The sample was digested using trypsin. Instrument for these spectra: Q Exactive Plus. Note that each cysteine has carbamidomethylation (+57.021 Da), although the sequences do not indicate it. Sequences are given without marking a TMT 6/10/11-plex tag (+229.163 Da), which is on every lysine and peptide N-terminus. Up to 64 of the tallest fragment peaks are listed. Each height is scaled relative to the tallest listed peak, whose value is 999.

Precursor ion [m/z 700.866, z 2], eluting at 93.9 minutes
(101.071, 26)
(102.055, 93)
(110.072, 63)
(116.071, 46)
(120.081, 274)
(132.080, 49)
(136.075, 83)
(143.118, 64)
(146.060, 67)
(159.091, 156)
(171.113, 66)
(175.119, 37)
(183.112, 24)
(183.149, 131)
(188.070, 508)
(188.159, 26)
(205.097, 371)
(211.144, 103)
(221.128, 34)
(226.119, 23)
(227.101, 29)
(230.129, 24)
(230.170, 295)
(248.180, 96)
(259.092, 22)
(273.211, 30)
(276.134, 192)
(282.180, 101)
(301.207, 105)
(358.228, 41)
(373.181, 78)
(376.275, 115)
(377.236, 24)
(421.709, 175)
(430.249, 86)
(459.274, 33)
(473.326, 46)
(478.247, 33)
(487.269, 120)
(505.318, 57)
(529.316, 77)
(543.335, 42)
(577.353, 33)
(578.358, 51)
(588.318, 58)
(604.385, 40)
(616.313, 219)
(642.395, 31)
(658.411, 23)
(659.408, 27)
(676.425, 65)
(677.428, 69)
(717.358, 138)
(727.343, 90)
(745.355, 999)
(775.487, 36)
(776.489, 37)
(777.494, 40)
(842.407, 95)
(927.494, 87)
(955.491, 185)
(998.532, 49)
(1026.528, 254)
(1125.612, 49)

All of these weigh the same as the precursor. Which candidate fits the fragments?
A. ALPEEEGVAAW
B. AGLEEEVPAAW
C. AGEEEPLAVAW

Candidate C, AGEEEPLAVAW.

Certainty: near certain, 99%
Peak annotations:
745.36	b5
205.10	y1
230.17	intact tag
1026.53	b8
616.31	b4
276.13	y2
955.49	b7
159.09	imm(W)
717.36	a5
183.15	internal PL-CO
487.27	b3
301.21	b1
211.14	internal PL
282.18	internal PLA
842.41	b6
102.06	imm(E)
727.34	b5-H2O
927.49	a7
171.11	internal AV
143.12	internal AV-CO
588.32	a4
998.53	a8
358.23	b2
459.27	a3
273.21	a1
227.10	internal EP
259.09	internal EE